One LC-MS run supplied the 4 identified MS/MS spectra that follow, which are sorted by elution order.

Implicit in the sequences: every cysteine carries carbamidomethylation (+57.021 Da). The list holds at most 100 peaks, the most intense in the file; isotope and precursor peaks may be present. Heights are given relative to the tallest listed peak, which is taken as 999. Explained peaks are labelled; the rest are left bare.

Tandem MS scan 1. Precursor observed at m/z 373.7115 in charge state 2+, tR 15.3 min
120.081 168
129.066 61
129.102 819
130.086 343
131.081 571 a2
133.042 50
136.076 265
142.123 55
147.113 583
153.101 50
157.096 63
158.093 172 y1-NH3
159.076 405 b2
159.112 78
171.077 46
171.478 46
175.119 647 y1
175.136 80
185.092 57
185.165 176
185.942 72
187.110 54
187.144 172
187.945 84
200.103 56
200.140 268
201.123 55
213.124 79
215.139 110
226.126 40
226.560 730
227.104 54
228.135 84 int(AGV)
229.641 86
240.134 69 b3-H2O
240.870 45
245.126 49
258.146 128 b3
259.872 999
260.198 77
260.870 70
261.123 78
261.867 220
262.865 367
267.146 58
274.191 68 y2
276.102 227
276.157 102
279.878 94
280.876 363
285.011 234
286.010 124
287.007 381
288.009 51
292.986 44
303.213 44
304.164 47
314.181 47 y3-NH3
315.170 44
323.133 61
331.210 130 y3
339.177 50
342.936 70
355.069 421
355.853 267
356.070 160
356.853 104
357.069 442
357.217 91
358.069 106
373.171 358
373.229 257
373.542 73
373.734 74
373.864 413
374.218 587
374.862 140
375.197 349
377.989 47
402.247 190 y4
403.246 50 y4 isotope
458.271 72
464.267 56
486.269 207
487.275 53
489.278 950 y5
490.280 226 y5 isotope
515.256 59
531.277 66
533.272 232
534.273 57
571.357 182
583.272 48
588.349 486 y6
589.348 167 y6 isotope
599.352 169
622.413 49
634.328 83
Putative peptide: SAVSAGVR
Reliability: firm

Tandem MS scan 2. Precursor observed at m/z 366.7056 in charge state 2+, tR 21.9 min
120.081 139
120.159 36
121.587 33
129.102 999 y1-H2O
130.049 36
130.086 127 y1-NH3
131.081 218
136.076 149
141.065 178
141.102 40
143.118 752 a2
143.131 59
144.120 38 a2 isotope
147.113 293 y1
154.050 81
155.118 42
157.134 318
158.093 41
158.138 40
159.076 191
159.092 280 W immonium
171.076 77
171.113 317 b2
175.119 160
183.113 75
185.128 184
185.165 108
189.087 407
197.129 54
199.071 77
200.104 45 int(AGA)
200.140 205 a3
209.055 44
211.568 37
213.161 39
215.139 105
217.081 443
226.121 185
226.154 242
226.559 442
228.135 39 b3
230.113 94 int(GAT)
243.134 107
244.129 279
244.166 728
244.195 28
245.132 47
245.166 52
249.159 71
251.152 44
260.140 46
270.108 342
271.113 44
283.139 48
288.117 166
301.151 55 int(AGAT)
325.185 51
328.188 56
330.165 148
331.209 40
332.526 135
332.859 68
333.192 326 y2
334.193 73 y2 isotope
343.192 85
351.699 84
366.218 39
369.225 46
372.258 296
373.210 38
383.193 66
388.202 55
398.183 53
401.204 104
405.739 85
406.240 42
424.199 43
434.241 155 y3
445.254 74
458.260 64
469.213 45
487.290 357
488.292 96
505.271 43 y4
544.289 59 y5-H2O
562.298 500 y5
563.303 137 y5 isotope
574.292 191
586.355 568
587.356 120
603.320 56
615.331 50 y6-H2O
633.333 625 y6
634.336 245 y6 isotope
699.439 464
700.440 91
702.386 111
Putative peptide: VAGATWK
Reliability: firm

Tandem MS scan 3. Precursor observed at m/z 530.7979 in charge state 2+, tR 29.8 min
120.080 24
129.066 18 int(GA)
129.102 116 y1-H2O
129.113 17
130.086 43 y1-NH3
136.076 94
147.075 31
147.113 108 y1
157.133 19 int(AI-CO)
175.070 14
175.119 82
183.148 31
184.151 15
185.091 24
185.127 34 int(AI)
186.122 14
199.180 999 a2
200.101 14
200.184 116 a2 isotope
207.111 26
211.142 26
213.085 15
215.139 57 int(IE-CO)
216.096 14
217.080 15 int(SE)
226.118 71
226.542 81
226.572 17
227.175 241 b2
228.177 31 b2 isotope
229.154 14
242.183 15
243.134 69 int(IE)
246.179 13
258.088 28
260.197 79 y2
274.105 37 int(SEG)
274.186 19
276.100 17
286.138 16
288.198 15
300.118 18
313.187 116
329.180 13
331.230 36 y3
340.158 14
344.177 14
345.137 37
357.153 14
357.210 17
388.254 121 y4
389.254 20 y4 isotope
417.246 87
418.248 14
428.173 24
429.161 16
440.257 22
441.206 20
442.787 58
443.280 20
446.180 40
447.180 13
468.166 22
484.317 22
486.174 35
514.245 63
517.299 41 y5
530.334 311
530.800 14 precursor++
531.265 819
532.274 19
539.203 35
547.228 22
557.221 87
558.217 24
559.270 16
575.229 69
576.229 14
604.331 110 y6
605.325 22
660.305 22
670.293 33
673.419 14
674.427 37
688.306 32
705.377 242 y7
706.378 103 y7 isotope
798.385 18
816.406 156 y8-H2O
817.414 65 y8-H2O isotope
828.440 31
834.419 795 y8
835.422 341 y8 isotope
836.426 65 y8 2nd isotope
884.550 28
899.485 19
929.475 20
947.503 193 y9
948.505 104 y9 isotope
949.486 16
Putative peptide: IIETSEGAIK
Reliability: firm

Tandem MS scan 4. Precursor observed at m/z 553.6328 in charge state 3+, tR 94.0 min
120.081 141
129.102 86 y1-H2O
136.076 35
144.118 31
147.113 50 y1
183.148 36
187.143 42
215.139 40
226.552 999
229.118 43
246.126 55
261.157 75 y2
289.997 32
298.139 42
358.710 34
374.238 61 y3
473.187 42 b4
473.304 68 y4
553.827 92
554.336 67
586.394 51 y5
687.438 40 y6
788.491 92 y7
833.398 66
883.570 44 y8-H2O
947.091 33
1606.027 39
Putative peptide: EDVEGEVLTTLVLNK
Reliability: firm

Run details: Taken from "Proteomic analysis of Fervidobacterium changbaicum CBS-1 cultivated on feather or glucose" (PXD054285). This one is from Fervidobacterium changbaicum. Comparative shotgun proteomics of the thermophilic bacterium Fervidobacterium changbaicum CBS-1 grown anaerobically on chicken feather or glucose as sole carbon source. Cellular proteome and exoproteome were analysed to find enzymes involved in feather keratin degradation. Bead-beating protein extraction, short SDS-PAGE migration, single band excision, cysteine alkylation, trypsin digestion; Exploris 480 data-dependent acquisition, label-free spectral counting. Sample conditions: strain: CBS-1; genome: CP026721. Proteins were digested with trypsin. The instrument was Orbitrap Exploris 480.